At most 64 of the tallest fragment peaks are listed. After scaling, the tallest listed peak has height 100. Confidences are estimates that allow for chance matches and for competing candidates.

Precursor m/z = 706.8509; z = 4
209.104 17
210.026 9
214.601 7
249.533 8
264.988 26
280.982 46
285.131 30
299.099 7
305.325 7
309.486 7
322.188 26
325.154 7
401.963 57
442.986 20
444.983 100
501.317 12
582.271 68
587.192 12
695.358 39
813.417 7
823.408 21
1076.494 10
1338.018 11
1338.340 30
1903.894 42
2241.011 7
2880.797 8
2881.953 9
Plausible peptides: {"AHLMEIQVNGGSVADKVDFGYGLFEK": 0.60}
Neutral mass: 2823.374 Da
Fragment annotation: 209.104 b(2), 322.188 b(3), 582.271 b(5), 695.358 b(6), 813.417 y(7), 823.408 b(7)

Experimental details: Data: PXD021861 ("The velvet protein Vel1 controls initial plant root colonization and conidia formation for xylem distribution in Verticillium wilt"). The material is from Verticillium dahliae JR2. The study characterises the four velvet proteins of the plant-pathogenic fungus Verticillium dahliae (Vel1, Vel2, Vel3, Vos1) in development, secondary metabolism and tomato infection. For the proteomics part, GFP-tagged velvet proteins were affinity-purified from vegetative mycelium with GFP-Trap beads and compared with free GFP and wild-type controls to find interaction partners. Conditions of this sample: strain: JR2; material: mycelium; medium: potato dextrose medium; time: 72 h growth; extract: GFP-Trap affinity pull-down. Digested with trypsin. These spectra were measured on Q Exactive HF. The peak lists were processed by MaxQuant, which moves fragments of known charge to their 1+ m/z.